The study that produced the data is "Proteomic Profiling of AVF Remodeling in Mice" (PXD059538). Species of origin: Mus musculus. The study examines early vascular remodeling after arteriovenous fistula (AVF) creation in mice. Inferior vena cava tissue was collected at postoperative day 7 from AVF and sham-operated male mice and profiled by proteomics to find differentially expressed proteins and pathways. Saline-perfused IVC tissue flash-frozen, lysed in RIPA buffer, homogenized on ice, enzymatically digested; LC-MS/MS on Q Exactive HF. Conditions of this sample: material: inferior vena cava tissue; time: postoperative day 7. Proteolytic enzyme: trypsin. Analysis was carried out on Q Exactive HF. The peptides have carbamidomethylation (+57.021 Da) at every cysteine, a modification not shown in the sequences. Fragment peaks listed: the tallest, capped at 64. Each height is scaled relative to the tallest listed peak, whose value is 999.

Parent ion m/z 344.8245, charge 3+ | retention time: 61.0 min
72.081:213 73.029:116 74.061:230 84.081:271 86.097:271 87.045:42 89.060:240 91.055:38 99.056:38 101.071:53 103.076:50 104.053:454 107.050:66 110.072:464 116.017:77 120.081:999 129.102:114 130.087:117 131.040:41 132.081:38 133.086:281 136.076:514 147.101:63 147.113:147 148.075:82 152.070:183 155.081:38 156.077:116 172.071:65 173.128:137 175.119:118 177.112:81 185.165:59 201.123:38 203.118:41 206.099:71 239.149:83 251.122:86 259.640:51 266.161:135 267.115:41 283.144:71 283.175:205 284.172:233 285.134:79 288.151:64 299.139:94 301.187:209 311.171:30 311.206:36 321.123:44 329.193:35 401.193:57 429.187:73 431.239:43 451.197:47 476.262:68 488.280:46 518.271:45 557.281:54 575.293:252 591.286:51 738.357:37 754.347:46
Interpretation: M(ox)FYGSFHK
Reliability: confident
Modified residues: oxidation on M1; Calculated mass: 1031.4535 Da; Precursor error: -1.8 ppm; Intensity explained: 54%; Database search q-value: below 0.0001; Source protein: Collagen alpha-1(XIV) chain (Col14a1, Q80X19); Measured neutral mass: 1031.452 Da; Order taken from the database: M1-F2
Peak labels:
72.081 213 unknown
73.029 116 unknown
74.061 230 y1++
84.081 271 Imm-K-NH3
86.097 271 unknown
87.045 42 unknown
89.060 240 unknown
91.055 38 unknown
99.056 38 unknown
101.071 53 unknown
103.076 50 unknown
104.053 454 Imm-M
107.050 66 unknown
110.072 464 Imm-H
116.017 77 unknown
120.081 999 Imm-F
129.102 114 y1-H2O
130.087 117 y1-NH3
131.040 41 unknown
132.081 38 unknown
133.086 281 unknown
136.076 514 Imm-Y
147.101 63 unknown
147.113 147 y1
148.075 82 unknown
152.070 183 unknown
155.081 38 unknown
156.077 116 unknown
172.071 65 unknown
173.128 137 unknown
175.119 118 unknown
177.112 81 unknown
185.165 59 unknown
201.123 38 unknown
203.118 41 unknown
206.099 71 unknown
239.149 83 unknown
251.122 86 unknown
259.640 51 y4++
266.161 135 y2-H2O
267.115 41 a2
283.144 71 unknown
283.175 205 unknown
284.172 233 y2
285.134 79 internal-FH
288.151 64 y5++
299.139 94 unknown
301.187 209 unknown
311.171 30 unknown
311.206 36 unknown
321.123 44 unknown
329.193 35 unknown
401.193 57 unknown
429.187 73 internal-GSFH
431.239 43 y3
451.197 47 b4-CH4SO
476.262 68 unknown
488.280 46 unknown
518.271 45 y4
557.281 54 y5-H2O
575.293 252 y5
591.286 51 unknown
738.357 37 y6
754.347 46 unknown